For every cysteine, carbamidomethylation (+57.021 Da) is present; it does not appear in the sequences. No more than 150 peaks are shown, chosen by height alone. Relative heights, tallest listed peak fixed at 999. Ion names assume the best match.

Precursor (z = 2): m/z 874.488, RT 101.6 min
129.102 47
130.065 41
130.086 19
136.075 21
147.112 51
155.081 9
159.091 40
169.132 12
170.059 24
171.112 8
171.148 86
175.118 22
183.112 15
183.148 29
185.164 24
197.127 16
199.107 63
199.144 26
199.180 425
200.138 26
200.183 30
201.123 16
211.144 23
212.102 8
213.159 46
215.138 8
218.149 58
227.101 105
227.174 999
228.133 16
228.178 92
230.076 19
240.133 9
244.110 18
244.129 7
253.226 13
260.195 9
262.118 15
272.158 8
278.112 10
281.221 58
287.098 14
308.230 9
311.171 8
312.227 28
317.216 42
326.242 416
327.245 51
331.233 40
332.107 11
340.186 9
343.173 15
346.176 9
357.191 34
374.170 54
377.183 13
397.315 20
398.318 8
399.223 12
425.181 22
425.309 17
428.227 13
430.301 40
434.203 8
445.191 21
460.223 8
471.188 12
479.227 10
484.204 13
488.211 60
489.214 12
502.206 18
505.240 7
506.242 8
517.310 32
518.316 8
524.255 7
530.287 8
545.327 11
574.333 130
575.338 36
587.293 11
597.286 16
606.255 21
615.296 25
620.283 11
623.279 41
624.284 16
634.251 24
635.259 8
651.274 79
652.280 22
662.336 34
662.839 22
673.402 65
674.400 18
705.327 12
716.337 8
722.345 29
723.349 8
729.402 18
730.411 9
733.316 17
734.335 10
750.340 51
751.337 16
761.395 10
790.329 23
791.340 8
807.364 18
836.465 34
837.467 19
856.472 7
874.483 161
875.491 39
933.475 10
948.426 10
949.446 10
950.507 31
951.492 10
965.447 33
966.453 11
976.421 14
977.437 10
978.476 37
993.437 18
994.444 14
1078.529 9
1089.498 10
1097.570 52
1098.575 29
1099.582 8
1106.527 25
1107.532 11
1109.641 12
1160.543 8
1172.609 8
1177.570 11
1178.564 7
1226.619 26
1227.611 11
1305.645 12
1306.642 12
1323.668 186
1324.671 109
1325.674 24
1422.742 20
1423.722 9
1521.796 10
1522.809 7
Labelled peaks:
227.174: b(2)
199.180: a(2)
326.242: b(3)
1323.668: y(11)
874.483: precursor^2+
574.333: y(5)
1324.671: y(11) 13C
227.101: internal PE
228.178: b(2) 13C
171.148: internal VV-CO
651.274: internal PEFNY
673.402: y(6)
199.107: internal PE-CO
488.211: internal PEFN
218.149: y(2)
374.170: internal PEF
1097.570: y(9)
327.245: b(3) 13C
750.340: internal PEFNYV
147.112: y(1)
129.102: y(1)-H2O
213.159: internal IV
331.233: y(3)
159.091: immonium W
575.338: y(5) 13C
836.465: y(7)
662.336: y(11)^2+
357.191: internal GWL
517.310: y(4)
950.507: y(8)
200.183: a(2) 13C
1098.575: y(9) 13C
312.227: internal IVV
199.144: internal VV
200.138: y(2)-H2O
1226.619: y(10)
1325.674: y(11) 13C2
185.164: internal IV-CO
425.181: internal FNY
652.280: internal PEFNY 13C
662.839: y(11)^2+ 13C
136.075: immonium Y
397.315: a(4)
1422.742: y(12)
130.086: y(1)-NH3
837.467: y(7) 13C
674.400: y(6) 13C
425.309: b(4)
751.337: internal PEFNYV 13C
197.127: internal VP
201.123: y(2)-NH3
262.118: internal FN
343.173: internal VGW
428.227: internal GWLA
377.183: internal NYV
169.132: internal VP-CO
489.214: internal PEFN 13C
1306.642: y(11)-NH3
1305.645: y(11)-H2O
1521.796: y(13)
278.112: internal NY
761.395: y(13)^2+
933.475: y(8)-NH3
308.230: b(3)-H2O
518.316: y(4) 13C
1099.582: y(9) 13C2
398.318: a(4) 13C
434.203: internal NYVG
1522.809: y(13) 13C
Call: LIVVPEFNYVGWLAK
P(correct): 99%
Mods: none
Matched intensity: 77%
Bonds covered: 13 of 14
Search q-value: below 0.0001
Protein's organism: Nitrospira moscoviensis
Order taken from the database: none

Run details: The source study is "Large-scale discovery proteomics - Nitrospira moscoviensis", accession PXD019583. Biological source: Nitrospira moscoviensis. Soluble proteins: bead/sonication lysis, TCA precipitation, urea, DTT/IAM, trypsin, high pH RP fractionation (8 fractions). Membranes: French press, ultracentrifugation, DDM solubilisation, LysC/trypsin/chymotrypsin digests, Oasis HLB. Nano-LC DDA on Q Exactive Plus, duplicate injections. Sample conditions: run type: fraction series; strain: M-1; genome: NZ_CP011801.1; material: cells; medium: NOB mineral salts medium with nitrite; setting: membrane bioreactor, steady state; extract: soluble protein fraction, high pH reversed-phase fractionated; fraction: high pH fraction 8. The proteins underwent trypsin digestion.